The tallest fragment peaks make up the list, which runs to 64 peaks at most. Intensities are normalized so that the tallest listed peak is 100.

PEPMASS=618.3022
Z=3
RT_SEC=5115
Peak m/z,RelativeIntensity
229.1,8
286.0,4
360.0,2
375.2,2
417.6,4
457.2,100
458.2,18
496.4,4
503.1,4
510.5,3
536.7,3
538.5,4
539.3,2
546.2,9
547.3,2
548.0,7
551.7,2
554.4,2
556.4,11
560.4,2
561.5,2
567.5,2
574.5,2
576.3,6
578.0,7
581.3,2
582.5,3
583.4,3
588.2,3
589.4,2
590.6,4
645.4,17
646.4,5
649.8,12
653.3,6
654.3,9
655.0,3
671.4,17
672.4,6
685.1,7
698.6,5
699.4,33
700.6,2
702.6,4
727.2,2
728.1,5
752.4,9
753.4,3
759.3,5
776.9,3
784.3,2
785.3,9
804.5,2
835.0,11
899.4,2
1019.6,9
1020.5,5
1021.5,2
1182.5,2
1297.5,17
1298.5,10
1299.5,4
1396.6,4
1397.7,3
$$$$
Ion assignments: y4 at 457.2, y4 M+1 at 458.2, b5 at 546.2, b5 M+1 at 547.3, y9^2+ at 548.0, y5 at 556.4, y10^2+ at 576.3, b6 at 645.4, b6 M+1 at 646.4, y6-H2O at 653.3, y12^2+ or y6-NH3 at 654.3, y6 at 671.4, y6 M+1 at 672.4, y13^2+ at 728.1, b8 at 759.3, b10 at 1019.6, b10 M+1 at 1020.5, b11 at 1182.5, b12 at 1297.5, b12 M+1 at 1298.5, b13 at 1396.6, b13 M+1 at 1397.7
Suggested sequence: DAVLM(ox)VGGPYYDVPQGR (very high)
Theoretical neutral mass: 1851.8825 Da | Precursor mass error: +1.2 ppm | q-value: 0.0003

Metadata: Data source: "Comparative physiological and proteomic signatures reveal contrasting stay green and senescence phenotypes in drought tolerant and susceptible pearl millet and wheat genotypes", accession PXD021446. The study covers Triticum aestivum and [Pennisetum] glaucum subsp. monodii. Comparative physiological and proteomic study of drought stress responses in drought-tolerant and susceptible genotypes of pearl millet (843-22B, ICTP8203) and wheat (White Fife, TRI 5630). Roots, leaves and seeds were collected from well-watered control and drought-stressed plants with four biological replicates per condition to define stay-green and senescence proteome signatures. SDS/phenol protein extraction, SDS-PAGE pre-fractionation, in-gel trypsin digestion; 1 µg peptides on EASY-Spray C18 50 cm column, 90 min gradient, nESI-MS/MS on LTQ Orbitrap Elite, top-20 CID data-dependent acquisition; NSAF label-free quantification. Experimental condition: extract: total protein, SDS-PAGE pre-fractionated, in-gel tryptic digest. Enzyme: trypsin. Acquired on LTQ Orbitrap Elite with CID. Low-resolution MS/MS; allow 0.5 m/z on fragment masses.